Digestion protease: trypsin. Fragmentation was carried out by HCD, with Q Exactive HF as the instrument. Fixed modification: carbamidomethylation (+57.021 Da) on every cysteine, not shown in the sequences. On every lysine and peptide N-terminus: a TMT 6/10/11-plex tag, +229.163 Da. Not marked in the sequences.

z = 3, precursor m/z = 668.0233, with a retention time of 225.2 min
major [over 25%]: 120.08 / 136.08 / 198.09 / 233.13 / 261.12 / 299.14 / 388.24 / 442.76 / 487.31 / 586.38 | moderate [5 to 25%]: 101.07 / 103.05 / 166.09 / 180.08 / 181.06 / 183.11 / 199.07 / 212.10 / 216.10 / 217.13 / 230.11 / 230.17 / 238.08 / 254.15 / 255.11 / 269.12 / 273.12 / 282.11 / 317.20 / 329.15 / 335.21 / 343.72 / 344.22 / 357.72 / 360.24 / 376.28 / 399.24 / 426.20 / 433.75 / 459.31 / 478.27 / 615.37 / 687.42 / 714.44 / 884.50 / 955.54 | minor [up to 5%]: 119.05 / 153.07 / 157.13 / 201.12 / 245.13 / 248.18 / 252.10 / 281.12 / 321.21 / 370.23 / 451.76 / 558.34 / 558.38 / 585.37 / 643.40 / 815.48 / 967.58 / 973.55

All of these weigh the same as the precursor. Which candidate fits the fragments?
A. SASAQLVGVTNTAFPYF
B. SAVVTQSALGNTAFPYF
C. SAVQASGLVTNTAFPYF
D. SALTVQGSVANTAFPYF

Final answer: B, SAVVTQSALGNTAFPYF.

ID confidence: near certain, 99%
Identified fragments: 101.07: Imm-Q, 120.08: Imm-F, 136.08: Imm-Y, 166.09: y1, 183.11: VT-H2O internal, 198.09: QS-H2O internal, 201.12: VT internal, 212.10: TQ-H2O internal, 216.10: QS internal, 217.13: FP-CO internal, 230.11: TQ internal, 230.17: intact tag, 233.13: PY-CO internal, 245.13: FP internal, 255.11: GNT-H2O internal, 261.12: PY internal, 273.12: GNT internal, 317.20: b1, 329.15: y2, 360.24: a2, 370.23: b2-H2O, 388.24: b2, 426.20: y3, 459.31: a3, 487.31: b3, 558.38: a4, 586.38: b4, 687.42: b5, 815.48: b6, 884.50: b7-H2O, 955.54: b8-H2O, 973.55: b8